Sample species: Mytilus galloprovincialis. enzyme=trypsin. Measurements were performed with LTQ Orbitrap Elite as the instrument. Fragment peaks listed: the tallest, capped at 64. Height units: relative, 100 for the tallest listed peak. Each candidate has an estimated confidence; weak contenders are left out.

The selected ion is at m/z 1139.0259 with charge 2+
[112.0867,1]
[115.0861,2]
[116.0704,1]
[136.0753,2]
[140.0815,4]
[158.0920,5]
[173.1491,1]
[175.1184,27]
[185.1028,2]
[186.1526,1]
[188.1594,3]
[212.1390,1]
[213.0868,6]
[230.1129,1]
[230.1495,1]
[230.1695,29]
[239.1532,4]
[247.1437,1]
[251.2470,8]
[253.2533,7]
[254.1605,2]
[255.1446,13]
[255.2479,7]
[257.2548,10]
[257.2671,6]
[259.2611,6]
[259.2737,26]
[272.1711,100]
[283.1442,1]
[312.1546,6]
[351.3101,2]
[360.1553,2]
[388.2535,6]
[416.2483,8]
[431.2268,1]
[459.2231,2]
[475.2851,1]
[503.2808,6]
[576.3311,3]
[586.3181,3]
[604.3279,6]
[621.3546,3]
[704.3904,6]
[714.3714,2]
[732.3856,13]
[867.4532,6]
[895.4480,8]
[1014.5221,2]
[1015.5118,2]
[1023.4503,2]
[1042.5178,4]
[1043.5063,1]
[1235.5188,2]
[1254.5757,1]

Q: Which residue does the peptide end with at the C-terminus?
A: R, that is, arginine.

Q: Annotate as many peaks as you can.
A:
- y1, 175.1184
- y2, 272.1711
- y8, 1023.4503
- b1, 416.2483
- b2, 503.2808
- b3, 604.3279
- b4, 732.3856
- b5, 895.4480
- b6, 1042.5178
- y1-NH3, 158.0920
- y2-H2O, 254.1605
- y2-NH3, 255.1446
- b3-H2O, 586.3181
- b4-H2O, 714.3714
- a1, 388.2535
- a2, 475.2851
- a3, 576.3311
- a4, 704.3904
- a5, 867.4532
- a6, 1014.5221
- internal-PD, 213.0868
- internal-TQ, 230.1129
- internal-VF, 247.1437
- internal-PDV, 312.1546
- internal-FPD, 360.1553
- internal-FPDV, 459.2231
- imm. R-NH3, 112.0867
- imm. Y, 136.0753
- tag ion, 230.1695

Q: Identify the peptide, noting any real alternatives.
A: [TMT6plex]-WSTQYFPDVFEC[Carbamidomethyl]TDPR
Reliability: 99%
Other contenders: none

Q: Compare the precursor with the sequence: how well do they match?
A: Calculated m/z: 1139.0278; error: -1.7 ppm.

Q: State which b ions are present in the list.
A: b1, b2, b3, b4, b5 and b6.

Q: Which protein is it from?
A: Collagen, type VI, alpha (MGAL_10B062015, A0A8B6DPQ7), residues 275 to 290 (not unique: other genes encoding it, 1).